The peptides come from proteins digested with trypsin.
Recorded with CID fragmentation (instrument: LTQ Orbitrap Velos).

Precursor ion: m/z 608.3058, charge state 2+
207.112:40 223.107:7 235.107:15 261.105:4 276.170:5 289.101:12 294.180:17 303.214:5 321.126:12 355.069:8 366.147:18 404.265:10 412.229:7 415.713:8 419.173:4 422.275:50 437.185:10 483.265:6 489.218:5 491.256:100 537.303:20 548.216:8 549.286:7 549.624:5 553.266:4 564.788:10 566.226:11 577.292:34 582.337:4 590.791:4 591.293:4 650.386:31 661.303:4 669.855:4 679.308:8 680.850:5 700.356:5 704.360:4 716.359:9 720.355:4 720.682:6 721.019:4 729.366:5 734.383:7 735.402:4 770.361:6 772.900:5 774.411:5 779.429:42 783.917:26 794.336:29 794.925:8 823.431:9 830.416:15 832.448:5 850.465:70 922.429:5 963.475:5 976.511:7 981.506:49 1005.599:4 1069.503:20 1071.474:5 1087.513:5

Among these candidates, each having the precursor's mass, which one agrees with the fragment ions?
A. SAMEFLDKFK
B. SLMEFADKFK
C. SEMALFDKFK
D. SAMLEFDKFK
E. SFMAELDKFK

The answer is SFMAELDKFK, option E.

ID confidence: confident
Fragment assignments:
207.11 → a2
235.11 → b2
276.17 → y2-H2O
294.18 → y2
366.15 → b3
404.27 → y3-H2O
419.17 → b4-H2O
422.28 → y3
437.19 → b4
491.26 → y8++
537.30 → y4
548.22 → b5-H2O
564.79 → y9++
566.23 → b5
650.39 → y5
661.30 → b6-H2O
679.31 → b6
779.43 → y6
794.34 → b7
832.45 → y7-H2O
850.47 → y7
922.43 → b8
981.51 → y8
1069.50 → b9